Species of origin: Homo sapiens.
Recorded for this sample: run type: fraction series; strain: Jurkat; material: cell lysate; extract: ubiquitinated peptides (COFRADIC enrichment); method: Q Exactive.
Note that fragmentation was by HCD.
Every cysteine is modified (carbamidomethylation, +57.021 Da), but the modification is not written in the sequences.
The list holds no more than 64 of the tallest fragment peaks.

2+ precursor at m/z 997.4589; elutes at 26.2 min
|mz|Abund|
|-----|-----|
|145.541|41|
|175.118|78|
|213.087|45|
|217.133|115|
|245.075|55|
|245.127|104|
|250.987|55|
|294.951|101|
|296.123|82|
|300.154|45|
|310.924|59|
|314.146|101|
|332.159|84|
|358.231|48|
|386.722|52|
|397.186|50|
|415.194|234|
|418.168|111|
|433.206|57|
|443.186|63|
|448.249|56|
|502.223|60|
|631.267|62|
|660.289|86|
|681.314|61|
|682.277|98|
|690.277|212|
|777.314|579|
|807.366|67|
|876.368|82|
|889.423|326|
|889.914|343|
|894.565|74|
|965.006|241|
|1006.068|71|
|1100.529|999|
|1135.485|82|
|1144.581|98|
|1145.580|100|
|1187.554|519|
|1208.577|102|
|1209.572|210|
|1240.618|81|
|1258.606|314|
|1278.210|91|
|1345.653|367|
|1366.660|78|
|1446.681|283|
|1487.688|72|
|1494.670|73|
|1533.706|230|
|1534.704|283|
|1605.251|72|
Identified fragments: 418.168 y3; 690.277 y6; 777.314 y7; 1100.529 y10; 1187.554 y11; 1258.606 y12; 1345.653 y13; 1446.681 y14; 1533.706 y15; 889.423 y17²⁺; 807.366 b8; 1240.618 y12-H2O; 296.123 b3-H2O; 443.186 b4-H2O; 631.267 b6-H2O; 876.368 b9-H2O; 217.133 int. PF-CO; 245.127 int. PF; 314.146 int. SPF-H2O; 332.159 int. SPF; 433.206 int. PFST; 1534.704 y15+i
Call: ESPFSTSASPLLSGSQHFD
Match confidence: 0.99
Alternative assignments: nothing close
Mods: none | Mass error: -1.6 ppm | Backbone bonds with an ion: 10 of 18 | Taxon: Homo sapiens | Order not fixed by the main ion series: E1-S2, P3-F4, P10-L12, G14-Q16, H17-D19